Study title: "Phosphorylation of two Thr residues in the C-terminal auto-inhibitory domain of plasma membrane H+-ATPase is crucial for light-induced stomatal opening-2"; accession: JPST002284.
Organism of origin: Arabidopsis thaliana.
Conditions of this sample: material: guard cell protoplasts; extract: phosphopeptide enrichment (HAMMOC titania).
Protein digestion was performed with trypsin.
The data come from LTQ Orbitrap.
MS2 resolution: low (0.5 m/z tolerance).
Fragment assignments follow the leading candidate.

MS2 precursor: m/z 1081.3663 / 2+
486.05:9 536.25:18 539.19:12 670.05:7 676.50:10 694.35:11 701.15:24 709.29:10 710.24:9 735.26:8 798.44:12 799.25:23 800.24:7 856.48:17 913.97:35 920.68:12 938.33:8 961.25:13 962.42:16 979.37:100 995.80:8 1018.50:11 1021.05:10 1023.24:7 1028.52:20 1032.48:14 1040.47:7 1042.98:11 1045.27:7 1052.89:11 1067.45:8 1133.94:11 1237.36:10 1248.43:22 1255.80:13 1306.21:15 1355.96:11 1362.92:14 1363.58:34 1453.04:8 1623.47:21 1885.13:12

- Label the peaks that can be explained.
  539.19 y4 | 709.29 y6 | 856.48 y7 | 1028.52 y9 | 1248.43 y11 | 1363.58 y12 | 670.05 b5 | 799.25 b6 | 913.97 b7 | 1306.21 b11 | 1623.47 b14 | 1067.45 y10-H2O | 701.15 b6-H3PO4 | 979.37 b8-H3PO4 | 1032.48 precursor-H3PO4++ | 800.24 b6 isotope

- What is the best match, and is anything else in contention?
  EES(ph)DEEDYGGDFGLFDEE [99%]

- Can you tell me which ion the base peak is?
  The signal at m/z 979.37 corresponds to b8-H3PO4, namely the first 8 residues (EESDEEDY), charge 1+ after loss of phosphoric acid.

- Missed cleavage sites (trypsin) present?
  No missed sites.

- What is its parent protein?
  Large ribosomal subunit protein uL10y (RPP0B, Q42112), residues 303 to 320 (not unique: other genes encoding it, 1).